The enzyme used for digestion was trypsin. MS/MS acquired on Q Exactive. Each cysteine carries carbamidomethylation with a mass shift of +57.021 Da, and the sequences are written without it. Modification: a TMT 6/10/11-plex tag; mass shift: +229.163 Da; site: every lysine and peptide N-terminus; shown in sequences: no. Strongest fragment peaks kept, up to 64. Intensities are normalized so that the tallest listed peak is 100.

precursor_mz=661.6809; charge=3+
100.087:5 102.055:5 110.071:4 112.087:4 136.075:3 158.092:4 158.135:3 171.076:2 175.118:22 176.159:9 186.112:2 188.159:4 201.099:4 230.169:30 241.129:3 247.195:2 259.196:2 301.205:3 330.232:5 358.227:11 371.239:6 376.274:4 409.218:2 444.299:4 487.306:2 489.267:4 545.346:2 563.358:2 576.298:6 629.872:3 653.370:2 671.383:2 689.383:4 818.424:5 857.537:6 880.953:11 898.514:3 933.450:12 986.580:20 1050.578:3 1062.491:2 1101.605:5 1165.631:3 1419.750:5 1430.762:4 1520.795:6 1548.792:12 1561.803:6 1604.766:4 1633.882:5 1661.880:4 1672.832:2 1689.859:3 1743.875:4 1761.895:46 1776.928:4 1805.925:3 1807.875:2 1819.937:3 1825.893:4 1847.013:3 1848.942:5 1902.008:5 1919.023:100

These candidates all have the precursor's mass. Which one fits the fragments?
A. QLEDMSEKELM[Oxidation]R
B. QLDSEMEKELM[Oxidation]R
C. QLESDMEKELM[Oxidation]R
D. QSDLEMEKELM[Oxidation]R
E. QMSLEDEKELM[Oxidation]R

Choice E (QMSLEDEKELM[Oxidation]R). b and y ions matched in the spectrum: 8 for A, 8 for B, 8 for C, 8 for D and 12 for E.

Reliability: 0.99
Ion assignments:
- y1 +R, 175.118
- y6, 1050.578
- b1 +Q, 358.227
- b2 +M, 489.267
- b3 +S, 576.298
- b4 +L, 689.383
- b5 +E, 818.424
- b6 +D, 933.450
- b7 +E, 1062.491
- b8 +K, 1419.750
- b9 +E, 1548.792
- b10 +L, 1661.880
- y1-NH3, 158.092
- y3-CH4SO, 371.239
- y5-CH4SO, 857.537
- y6-CH4SO, 986.580
- y7-CH4SO, 1101.605
- y10-CH4SO, 1430.762
- y11-CH4SO, 1561.803
- a1, 330.232
- a9, 1520.795
- a10, 1633.882
- imm(E), 102.055
- imm(R-NH3), 112.087
- whole tag, 230.169